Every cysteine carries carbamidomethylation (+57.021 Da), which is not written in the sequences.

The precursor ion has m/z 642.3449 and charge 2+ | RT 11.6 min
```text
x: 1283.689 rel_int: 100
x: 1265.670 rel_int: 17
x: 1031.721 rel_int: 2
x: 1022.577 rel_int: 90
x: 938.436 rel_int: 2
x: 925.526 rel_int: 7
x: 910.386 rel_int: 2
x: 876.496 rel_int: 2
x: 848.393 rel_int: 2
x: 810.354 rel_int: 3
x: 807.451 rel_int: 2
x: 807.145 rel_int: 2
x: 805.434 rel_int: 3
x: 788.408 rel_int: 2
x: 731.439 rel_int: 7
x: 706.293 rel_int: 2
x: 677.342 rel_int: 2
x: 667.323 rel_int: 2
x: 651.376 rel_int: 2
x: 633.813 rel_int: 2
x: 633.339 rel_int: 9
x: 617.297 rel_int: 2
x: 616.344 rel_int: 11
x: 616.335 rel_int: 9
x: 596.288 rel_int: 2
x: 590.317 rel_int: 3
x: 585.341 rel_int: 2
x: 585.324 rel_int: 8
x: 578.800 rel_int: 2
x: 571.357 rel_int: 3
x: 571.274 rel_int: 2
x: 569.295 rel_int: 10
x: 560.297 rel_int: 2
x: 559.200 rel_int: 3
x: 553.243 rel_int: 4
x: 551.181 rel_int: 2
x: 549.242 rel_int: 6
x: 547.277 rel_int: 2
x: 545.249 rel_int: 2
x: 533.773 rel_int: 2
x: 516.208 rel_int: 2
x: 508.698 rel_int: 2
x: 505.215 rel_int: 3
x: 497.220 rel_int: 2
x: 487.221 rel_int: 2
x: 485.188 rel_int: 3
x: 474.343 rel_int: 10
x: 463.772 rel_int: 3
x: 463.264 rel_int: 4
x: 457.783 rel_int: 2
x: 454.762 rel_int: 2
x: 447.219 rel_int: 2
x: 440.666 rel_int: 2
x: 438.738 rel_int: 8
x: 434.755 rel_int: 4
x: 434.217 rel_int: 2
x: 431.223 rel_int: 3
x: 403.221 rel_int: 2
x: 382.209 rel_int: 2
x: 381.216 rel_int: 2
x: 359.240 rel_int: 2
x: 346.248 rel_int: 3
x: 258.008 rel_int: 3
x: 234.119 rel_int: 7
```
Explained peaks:
mz,ion
346.248,y3
474.343,y4
731.439,y7
434.755,y8²⁺
925.526,y9
463.264,y9²⁺
1022.577,y10
585.324,y11²⁺
553.243,b5
810.354,b8
938.436,b9
533.773,b10²⁺
569.295,b11²⁺
571.357,y5-H2O
560.297,b11-H2O²⁺
633.339,precursor-H2O²⁺
1283.689,precursor
434.217,PGHAA internal
549.242,PGHAAD internal
Sequence: NFPGHAADKKAK 99%
Modifications: none; Elemental formula: C57H90N18O16; Mass error: -2.3 ppm; Share of listed intensity explained: 67%; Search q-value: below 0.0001; Protein: Small ribosomal subunit protein uS19 (rpsS, B8H4D8); Precursor neutral mass: 1282.675 Da

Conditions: Organism(s): Caulobacter vibrioides NA1000. Conditions of this sample: strain: NA1000; material: whole cells. Digestion protease: trypsin. Spectra were acquired on timsTOF Pro.